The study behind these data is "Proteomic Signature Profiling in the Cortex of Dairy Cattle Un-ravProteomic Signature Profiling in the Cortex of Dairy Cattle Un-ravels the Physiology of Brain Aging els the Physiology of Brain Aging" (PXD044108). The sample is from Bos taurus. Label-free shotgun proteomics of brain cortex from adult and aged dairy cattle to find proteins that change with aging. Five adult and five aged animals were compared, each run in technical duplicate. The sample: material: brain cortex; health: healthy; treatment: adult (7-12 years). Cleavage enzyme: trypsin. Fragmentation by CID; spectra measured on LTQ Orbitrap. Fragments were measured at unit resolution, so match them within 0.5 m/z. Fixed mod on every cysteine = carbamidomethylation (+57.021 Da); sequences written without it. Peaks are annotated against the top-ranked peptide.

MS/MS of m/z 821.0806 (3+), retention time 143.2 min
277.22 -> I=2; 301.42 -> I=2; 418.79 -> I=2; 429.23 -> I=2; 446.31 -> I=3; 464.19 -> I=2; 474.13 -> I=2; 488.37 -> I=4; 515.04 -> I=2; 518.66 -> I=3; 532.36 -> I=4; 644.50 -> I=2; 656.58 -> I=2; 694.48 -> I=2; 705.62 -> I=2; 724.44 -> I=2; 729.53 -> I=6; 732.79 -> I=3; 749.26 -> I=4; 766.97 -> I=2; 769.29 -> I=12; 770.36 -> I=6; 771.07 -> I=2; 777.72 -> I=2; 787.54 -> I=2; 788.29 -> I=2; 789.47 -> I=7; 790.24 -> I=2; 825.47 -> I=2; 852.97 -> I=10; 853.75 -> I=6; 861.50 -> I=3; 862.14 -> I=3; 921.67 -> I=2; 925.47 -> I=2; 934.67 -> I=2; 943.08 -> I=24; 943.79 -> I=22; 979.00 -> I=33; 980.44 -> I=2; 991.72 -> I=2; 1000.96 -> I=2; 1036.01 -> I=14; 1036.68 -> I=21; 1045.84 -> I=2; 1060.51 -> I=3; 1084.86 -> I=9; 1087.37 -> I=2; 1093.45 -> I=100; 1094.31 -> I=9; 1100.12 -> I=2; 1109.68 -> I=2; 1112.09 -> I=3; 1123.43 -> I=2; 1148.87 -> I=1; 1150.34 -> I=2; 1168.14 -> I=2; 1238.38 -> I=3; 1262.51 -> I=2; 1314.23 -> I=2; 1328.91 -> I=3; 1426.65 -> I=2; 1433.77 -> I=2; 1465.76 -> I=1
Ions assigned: 766.97 -> y19+++, 861.50 -> y14++, 943.08 -> y15++, 979.00 -> y16++, 1036.01 -> y17++, 1084.86 -> b18-H2O++ or y18-NH3++, 1093.45 -> y18++, 1426.65 -> b12+, 1433.77 -> y12+
Leading candidate: YLNDAYQCADVIWQYGLLKK
Probability: 0.90
Mods: only the fixed ones
Molecular formula: C114H169N27O32S
Calculated mass: 2460.2148 Da
Intensity explained: 48%
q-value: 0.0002
Taxon: Bos taurus